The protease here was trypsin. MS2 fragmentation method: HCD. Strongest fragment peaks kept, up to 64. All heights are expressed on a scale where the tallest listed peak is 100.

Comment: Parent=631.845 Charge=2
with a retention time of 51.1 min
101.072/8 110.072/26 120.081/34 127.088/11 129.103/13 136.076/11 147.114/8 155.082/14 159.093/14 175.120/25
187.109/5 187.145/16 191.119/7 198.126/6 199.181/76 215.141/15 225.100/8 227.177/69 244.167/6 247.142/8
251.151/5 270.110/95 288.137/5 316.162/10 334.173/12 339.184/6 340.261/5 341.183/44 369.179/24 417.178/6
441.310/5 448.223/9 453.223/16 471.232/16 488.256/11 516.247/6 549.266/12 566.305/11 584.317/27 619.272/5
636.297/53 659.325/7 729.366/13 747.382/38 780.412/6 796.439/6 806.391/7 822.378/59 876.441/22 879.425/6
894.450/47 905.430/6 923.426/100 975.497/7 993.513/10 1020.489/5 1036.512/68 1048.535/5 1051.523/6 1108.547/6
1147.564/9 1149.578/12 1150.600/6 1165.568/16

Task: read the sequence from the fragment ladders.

Precursor: m/z 631.845; charge: 2+; neutral mass: 1261.675 Da.

The y series is read from the C-terminus and starts from water plus a proton (19.018):
y1 175.120: +156.102 = R
y ion 549.266: +374.146 = an unresolved gap
y ion 636.297: +87.031 = S
y ion 822.378: +186.081 = W
y ion 923.426: +101.048 = T
y ion 1036.512: +113.086 = L/I
Step from the last y ion to MH+: 226.17 = possibly L/I + L/I

b ladder as read from the N-terminus, with a proton (1.007) as the base:
b2 227.177: +226.170 = possibly L/I + L/I
b3 340.261: +113.084 = L/I
b4 441.310: +101.049 = T

Reading, N- to C-terminus: <gap 226.170>LTWS<gap 374.146>R (unresolved stretches are given as masses). Mass does not tell L from I, so L stands for either.

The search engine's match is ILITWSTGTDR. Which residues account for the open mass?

226.170 Da is IL, whose residues add up to 226.168.
374.146 Da is TGTD, whose residues add up to 374.144.
Peptide mass: 1261.667 Da (calculated).

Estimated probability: 0.99
Identified fragments:
175.120 y1
549.266 y5
636.297 y6
822.378 y7
923.426 y8
1036.512 y9
227.177 b2
340.261 b3
441.310 b4
619.272 y6-NH3
199.181 a2
187.145 IT-CO internal
215.141 IT internal
288.137 TW internal
488.256 ITWS internal
159.093 imm W